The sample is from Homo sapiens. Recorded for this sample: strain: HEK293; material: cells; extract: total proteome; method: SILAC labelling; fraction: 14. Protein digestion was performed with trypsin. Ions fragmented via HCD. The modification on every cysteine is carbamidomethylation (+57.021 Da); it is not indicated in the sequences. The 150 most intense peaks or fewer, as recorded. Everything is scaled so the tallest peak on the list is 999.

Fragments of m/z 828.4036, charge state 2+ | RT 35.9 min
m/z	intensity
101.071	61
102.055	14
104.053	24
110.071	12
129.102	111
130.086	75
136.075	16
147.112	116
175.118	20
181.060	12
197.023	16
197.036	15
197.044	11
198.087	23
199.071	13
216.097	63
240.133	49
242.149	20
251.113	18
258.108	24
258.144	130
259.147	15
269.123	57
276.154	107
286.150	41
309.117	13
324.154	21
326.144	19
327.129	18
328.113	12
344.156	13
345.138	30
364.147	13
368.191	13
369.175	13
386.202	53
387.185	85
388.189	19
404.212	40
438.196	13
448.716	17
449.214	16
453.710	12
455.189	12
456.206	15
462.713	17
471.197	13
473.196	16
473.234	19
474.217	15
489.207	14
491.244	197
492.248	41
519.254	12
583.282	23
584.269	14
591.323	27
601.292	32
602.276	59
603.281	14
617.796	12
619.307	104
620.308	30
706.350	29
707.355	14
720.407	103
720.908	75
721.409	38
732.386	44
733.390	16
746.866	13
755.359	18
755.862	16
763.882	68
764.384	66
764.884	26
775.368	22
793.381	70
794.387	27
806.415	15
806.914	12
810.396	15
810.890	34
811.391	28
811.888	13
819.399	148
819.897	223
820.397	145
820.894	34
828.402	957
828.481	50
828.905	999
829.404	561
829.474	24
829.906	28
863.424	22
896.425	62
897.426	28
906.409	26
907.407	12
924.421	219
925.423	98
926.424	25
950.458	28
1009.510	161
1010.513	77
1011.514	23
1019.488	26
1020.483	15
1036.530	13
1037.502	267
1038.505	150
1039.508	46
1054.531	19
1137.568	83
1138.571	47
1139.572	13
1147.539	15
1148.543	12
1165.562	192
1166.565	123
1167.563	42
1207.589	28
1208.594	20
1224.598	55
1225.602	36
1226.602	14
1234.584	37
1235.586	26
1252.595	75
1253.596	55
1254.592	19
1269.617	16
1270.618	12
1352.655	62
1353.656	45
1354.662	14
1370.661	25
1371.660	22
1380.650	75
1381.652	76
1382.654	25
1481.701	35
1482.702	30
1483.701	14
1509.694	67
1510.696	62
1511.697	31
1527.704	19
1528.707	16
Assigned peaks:
- y1 +K, 147.112
- y2 +E, 276.154
- y3 +Q, 404.212
- y4 +S, 491.244
- y6 +IQ, 732.386
- y7 +M, 863.424
- y8 +S, 950.458
- y11 +GIS, 1207.589
- y12 +Y, 1370.661
- y13++ +R, 763.882
- b2 +ER, 286.150
- b6, 706.350
- b7 +S, 793.381
- b8 +M, 924.421
- b8++, 462.713
- b9 +I, 1037.502
- b9++, 519.254
- b10 +Q, 1165.562
- b10++, 583.282
- b11 +S, 1252.595
- b12 +Q, 1380.650
- b13 +E, 1509.694
- y1-H2O, 129.102
- y1-NH3, 130.086
- y2-H2O, 258.144
- y3-H2O, 386.202
- y3-NH3, 387.185
- y4-H2O, 473.234
- y4-NH3, 474.217
- y5-H2O, 601.292
- y5-NH3, 602.276
- y12-H2O, 1352.655
- b2-NH3, 269.123
- b4-NH3, 489.207
- b7-H2O, 775.368
- b8-H2O, 906.409
- b8-H2O++, 453.710
- b9-H2O, 1019.488
- b11-H2O, 1234.584
- b11-H2O++, 617.796
- a1, 102.055
- a8, 896.425
- a9, 1009.510
- a10, 1137.568
- a11, 1224.598
- a13, 1481.701
- precursor-H2O++, 819.399
- precursor-NH3++, 819.897
- precursor++, 828.402
- int. QS-H2O, 198.087
- int. QS, 216.097
- int. IQ, 242.149
- int. QE, 258.108
- int. QSQ-H2O, 326.144
- int. SQE-H2O, 327.129
- int. QSQ, 344.156
- int. SQE, 345.138
- int. QSQE, 473.196
- immonium Q, 101.071
- immonium M, 104.053
- immonium Y, 136.075
- y2-H2O isotope, 259.147
- y3-NH3 isotope, 388.189
- y4 isotope, 492.248
- y5-NH3 isotope, 603.281
- b6 isotope, 707.355
- y6 isotope, 733.390
- y13++ isotope, 764.384
- y13++ 2nd isotope, 764.884
- b7 isotope, 794.387
- precursor-NH3++ isotope, 820.397
- precursor-NH3++ 2nd isotope, 820.894
- precursor++ isotope, 828.905
- precursor++ 2nd isotope, 829.404
- precursor++ 3rd isotope, 829.906
- a8 isotope, 897.426
- b8-H2O isotope, 907.407
- b8 isotope, 925.423
- b8 2nd isotope, 926.424
- a9 isotope, 1010.513
- a9 2nd isotope, 1011.514
- b9-H2O isotope, 1020.483
- b9 isotope, 1038.505
- b9 2nd isotope, 1039.508
- a10 isotope, 1138.571
- a10 2nd isotope, 1139.572
- b10 isotope, 1166.565
- b10 2nd isotope, 1167.563
- y11 isotope, 1208.594
- a11 isotope, 1225.602
- a11 2nd isotope, 1226.602
- b11-H2O isotope, 1235.586
- b11 isotope, 1253.596
- b11 2nd isotope, 1254.592
- y12-H2O isotope, 1353.656
- y12-H2O 2nd isotope, 1354.662
- y12 isotope, 1371.660
- b12 isotope, 1381.652
- b12 2nd isotope, 1382.654
- a13 isotope, 1482.702
- a13 2nd isotope, 1483.701
- b13 isotope, 1510.696
- b13 2nd isotope, 1511.697
Candidates, best first:
  ERYGISSMIQSQEK | 0.98
Molecular formula: C69H114N20O25S | Share of listed intensity explained: 88% | From protein: Aspartate--tRNA ligase, cytoplasmic (DARS1, P14868) | Observed mass: 1654.793 Da